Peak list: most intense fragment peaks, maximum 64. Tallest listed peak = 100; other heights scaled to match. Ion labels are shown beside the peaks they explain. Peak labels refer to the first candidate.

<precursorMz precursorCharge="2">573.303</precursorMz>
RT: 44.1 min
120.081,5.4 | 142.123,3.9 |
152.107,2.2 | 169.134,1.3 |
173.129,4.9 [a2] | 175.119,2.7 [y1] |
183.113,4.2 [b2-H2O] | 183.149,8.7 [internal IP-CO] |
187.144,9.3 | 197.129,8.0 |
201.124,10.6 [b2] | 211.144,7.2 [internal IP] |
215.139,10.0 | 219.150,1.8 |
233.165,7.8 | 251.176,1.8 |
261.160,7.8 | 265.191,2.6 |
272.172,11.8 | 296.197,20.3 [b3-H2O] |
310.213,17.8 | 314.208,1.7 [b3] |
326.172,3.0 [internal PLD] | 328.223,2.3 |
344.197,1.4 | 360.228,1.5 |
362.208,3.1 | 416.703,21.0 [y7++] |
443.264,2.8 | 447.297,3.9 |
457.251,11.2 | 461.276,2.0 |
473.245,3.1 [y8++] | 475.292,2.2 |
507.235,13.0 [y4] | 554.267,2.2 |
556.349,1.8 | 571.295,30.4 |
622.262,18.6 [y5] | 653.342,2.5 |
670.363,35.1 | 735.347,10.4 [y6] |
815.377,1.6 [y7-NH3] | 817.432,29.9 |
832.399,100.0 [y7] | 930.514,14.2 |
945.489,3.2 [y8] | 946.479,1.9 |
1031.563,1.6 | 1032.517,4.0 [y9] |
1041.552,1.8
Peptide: ISIPLDSNMR
Match confidence: almost certain, 99%
Next best: none close
PTMs: none | Chemical formula: C48H84N14O16S | Explained intensity: 49% | Bonds covered: 7 of 9 | Protein match: Organic anion transporter 7 (SLC22A9, Q8IVM8) | Residues: 75-84 | Organism: Homo sapiens | Measured neutral mass: 1144.591 Da

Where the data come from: Taxon: Homo sapiens. The protease used was trypsin. Fragmentation was carried out by HCD.